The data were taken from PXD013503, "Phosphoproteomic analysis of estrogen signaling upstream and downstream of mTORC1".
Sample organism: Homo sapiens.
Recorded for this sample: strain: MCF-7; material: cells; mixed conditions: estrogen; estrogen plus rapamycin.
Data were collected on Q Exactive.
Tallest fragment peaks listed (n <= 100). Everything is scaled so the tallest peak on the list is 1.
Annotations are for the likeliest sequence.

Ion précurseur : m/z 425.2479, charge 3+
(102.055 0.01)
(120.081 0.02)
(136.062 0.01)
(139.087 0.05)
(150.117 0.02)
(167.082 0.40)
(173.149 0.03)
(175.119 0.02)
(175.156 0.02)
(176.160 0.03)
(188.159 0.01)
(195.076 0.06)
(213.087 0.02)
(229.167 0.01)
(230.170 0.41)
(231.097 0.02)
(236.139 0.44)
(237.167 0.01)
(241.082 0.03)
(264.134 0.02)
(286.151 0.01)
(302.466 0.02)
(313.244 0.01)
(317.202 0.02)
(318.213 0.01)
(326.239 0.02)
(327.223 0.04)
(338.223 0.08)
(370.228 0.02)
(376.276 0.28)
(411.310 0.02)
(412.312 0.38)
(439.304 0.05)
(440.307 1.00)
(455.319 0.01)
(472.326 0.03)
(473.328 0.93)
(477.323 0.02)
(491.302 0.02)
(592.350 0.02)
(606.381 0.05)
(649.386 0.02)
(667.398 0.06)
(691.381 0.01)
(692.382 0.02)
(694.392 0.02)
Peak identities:
ion	m/z
y1	376.276
y2	473.328
y2 2+	237.167
b1	327.223
b2	440.307
y2-H2O	455.319
b4-H3PO4	606.381
a2	412.312
tag ion	230.170
Best match: [+229.1629]-PLPS[+79.9663]PPK[+229.1629], probability 70%